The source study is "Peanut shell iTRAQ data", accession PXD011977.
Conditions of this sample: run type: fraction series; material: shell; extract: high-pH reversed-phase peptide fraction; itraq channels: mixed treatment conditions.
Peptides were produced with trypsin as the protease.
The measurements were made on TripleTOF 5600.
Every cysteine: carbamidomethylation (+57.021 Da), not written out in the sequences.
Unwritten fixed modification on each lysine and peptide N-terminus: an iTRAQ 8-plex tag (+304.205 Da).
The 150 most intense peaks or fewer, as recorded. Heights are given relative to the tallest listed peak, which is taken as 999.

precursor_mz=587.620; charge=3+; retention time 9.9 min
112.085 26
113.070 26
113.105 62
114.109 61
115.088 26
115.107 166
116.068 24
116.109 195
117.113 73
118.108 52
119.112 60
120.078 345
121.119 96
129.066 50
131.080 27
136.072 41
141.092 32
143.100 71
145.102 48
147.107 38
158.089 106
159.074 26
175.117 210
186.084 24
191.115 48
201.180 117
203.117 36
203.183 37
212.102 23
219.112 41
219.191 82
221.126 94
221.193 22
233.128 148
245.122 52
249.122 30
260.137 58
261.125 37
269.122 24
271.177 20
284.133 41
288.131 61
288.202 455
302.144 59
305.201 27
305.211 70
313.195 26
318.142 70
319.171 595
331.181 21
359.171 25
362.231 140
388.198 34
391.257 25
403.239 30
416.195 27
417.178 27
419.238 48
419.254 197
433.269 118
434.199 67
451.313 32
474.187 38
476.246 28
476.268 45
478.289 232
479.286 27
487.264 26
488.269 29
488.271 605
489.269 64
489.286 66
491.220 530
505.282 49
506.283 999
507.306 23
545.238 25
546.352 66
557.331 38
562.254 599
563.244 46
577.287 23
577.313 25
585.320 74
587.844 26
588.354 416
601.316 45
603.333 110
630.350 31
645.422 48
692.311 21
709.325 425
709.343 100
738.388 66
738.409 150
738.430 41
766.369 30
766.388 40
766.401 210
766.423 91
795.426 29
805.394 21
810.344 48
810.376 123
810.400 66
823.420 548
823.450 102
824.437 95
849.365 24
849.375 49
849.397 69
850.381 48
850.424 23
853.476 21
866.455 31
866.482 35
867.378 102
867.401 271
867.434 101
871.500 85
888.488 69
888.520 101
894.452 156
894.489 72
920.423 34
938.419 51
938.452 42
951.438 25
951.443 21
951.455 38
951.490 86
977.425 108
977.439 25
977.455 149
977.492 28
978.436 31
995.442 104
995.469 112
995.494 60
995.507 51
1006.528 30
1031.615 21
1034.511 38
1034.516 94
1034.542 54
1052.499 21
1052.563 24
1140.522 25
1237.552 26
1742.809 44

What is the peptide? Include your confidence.
- GGSPYGAGTFAGDGSR (high)

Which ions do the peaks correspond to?
y1 175.117; y3 319.171; y4 434.199; y5 491.220; y6 562.254; y7 709.325; y8 810.376; y9 867.401; y10 938.419; y11 995.442; b1 362.231; b2 419.254; b3 506.283; b4 603.333; b5 766.401; b6 823.420; b7 894.452; b8 951.490; y1-NH3 158.089; y2-NH3 245.122; y3-NH3 302.144; y4-NH3 417.178; y5-NH3 474.187; y6-NH3 545.238; y9-H2O 849.375; y10-H2O 920.423; y11-H2O 977.455; y12-H2O 1140.522; y13-H2O 1237.552; b3-H2O 488.271; b4-H2O 585.320; b9-H2O 1034.516; a2 391.257; a3 478.289; a5 738.409; a6 795.426; int. GA 129.066; int. GT-CO 131.080; int. GT 159.074; int. FA-CO 191.115; int. FA 219.112; int. TF-CO 221.126; int. TF 249.122; int. PYG 318.142; imm(R-NH3) 112.085; imm(Y) 136.072; cleaved tag 305.211; tag reporter 113.105; tag reporter 114.109; tag reporter 115.107; tag reporter 116.109; tag reporter 117.113; tag reporter 118.108; tag reporter 119.112; tag reporter 121.119; y9-H2O M+1 850.381

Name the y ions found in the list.
y1, y3, y4, y5, y6, y7, y8, y9, y10 and y11.

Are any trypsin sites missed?
It has none.